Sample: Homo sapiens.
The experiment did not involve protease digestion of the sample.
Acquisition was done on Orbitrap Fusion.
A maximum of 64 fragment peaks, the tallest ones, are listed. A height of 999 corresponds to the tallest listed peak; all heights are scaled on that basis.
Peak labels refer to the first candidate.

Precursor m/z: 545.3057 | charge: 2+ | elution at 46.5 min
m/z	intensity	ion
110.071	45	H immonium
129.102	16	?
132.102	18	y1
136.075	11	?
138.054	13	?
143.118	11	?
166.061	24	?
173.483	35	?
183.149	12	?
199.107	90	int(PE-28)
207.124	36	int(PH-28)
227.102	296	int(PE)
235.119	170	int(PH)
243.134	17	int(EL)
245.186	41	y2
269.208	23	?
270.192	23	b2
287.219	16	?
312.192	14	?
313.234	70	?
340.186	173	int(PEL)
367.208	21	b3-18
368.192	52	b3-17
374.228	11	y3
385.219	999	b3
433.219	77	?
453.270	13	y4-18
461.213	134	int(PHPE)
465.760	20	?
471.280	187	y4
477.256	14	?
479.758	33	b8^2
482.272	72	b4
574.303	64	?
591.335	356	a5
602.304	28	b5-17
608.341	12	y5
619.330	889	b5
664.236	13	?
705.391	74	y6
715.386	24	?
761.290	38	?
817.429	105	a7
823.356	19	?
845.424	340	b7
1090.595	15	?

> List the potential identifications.
RLDPHPELL
Confidence: 0.99